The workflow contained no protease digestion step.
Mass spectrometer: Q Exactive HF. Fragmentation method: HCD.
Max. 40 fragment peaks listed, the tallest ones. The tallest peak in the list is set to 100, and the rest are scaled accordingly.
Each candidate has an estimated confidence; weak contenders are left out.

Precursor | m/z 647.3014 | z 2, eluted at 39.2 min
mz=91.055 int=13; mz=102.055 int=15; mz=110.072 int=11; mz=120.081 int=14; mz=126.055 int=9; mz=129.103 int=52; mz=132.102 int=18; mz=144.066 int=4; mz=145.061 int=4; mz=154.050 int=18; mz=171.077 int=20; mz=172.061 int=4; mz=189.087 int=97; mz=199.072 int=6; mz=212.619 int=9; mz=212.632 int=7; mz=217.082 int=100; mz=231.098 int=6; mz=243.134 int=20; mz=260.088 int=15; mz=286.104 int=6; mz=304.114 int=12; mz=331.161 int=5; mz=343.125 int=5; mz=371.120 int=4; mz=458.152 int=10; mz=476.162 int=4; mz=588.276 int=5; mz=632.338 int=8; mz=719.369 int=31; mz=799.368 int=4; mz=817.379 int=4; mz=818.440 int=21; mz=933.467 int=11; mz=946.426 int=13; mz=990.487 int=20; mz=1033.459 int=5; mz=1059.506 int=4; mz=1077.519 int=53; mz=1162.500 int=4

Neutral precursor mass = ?
Multiplying (m/z − 1.00728) by 2 gives a neutral mass of 1292.588 Da.

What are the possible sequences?
SESGDVSRNTEL
ID confidence: 0.99
Other possibilities: -

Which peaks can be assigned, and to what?
102.06,E immonium
132.10,y1
145.06,int. SG
189.09,a2
199.07,b2-H2O
217.08,b2
231.10,int. TE
243.13,y2-H2O
260.09,int. SGD
286.10,b3-H2O
304.11,b3
343.13,b4-H2O
458.15,b5-H2O
476.16,b5
632.34,y5
719.37,y6
818.44,y7
933.47,y8
990.49,y9
1033.46,b10
1059.51,y10-H2O
1077.52,y10
1162.50,b11

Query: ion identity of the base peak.
At m/z 217.082 the ion is b2, which denotes the first 2 residues (SE), charge 1+.

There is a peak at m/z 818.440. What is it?
The signal at m/z 818.440 corresponds to y7, namely the last 7 residues (VSRNTEL), charge 1+.

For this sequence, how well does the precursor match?
We calculate m/z 647.2995, so the error is +2.9 ppm.